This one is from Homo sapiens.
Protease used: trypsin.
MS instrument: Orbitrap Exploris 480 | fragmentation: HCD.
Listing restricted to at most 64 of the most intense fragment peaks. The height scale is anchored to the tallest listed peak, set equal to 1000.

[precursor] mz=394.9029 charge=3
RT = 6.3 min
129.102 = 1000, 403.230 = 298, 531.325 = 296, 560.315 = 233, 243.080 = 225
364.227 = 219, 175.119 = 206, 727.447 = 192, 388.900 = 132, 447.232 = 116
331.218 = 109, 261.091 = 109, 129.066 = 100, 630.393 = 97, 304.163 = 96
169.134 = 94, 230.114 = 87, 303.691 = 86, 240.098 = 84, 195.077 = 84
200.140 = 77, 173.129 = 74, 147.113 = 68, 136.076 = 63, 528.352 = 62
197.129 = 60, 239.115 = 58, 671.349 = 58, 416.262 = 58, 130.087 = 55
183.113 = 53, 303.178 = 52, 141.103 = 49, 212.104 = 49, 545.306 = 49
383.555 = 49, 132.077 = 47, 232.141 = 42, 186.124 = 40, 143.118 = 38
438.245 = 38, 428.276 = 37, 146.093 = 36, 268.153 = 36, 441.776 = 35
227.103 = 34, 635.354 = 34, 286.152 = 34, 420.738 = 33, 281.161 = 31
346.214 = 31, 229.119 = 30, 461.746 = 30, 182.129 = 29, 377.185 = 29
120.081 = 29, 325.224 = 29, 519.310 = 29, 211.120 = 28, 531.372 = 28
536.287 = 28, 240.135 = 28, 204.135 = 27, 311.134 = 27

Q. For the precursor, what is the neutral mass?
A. Result 1181.687 Da; calc: (m/z − 1.00728) × 3.

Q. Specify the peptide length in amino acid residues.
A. Its length is 10 residues.

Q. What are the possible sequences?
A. QQAKPVKVER
Confidence: almost certain
Other possibilities: none

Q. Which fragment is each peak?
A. y1 (175.119) | y2 (304.163) | y3 (403.230) | y4 (531.325) | y5 (630.393) | y6 (727.447) | y6 2+ (364.227) | y7 2+ (428.276) | y2-H2O (286.152) | y9-NH3 2+ (519.310) | b2-H2O (239.115) | b2-NH3 (240.098) | b3-NH3 (311.134) | b4-H2O (438.245) | b5-NH3 (536.287) | b5-H2O 2+ (268.153) | b6-NH3 (635.354) | precursor-H2O 3+ (388.900) | internal KPV (325.224)

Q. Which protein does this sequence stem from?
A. Hepatoma-derived growth factor-related protein 2 (HDGFL2, Q7Z4V5), residues 440 to 449.

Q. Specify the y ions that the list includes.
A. y1, y2, y3, y4, y5, y6 and y7.

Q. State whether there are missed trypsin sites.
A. 1, on the C-terminal side of K7.